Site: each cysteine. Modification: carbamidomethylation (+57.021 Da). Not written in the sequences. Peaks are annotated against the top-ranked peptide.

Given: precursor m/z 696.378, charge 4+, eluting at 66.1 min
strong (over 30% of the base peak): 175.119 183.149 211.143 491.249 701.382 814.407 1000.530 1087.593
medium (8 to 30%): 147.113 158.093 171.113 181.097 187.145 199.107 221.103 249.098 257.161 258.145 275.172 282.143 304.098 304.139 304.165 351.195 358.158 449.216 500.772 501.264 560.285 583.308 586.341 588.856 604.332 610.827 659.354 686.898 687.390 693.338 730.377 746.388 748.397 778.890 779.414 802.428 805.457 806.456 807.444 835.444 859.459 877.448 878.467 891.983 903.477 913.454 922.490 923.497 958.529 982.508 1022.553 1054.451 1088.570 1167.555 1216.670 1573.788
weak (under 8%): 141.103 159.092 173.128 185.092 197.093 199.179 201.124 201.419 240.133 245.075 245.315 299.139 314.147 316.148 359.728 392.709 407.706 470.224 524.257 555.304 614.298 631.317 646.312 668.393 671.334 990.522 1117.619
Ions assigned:
701.38  y6
183.15  a2
1000.53  y9
1087.59  b10
211.14  b2
491.25  y4
802.43  y7
583.31  int(PKDEI)
958.53  b9
351.20  y6²⁺
199.11  int(PT)
171.11  int(PT-CO)
903.48  y8
859.46  b8
181.10  int(PT-H2O)
258.15  y2-NH3
982.51  y9-H2O
500.77  y9²⁺
835.44  b15²⁺
891.98  b16²⁺
659.35  b6
449.22  int(PDHV)
257.16  y2-H2O
560.29  b5
147.11  y1
778.89  b14²⁺
604.33  y5
746.39  b7
275.17  y2
392.71  y7-H2O²⁺
201.12  int(SI)
245.08  int(DE)
470.22  int(EPKD)
173.13  int(SI-CO)
Rank 1: PLPDHVSIVEPKDEILPTTPISEQK
Confidence: very high, 99%
Monoisotopic mass: 2781.4800 Da
Bonds covered: 17 of 24
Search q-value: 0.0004
Organism: Bos taurus
Order taken from the database: P1-L2, P3-H5, P11-E14, S22-E23

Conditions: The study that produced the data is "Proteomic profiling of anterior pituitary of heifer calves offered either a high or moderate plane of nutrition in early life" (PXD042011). The specimen is from Bos taurus. The sample: material: anterior pituitary; time: 21 weeks of age. The digestion used trypsin. Instrument: Q Exactive HF; fragmentation: HCD.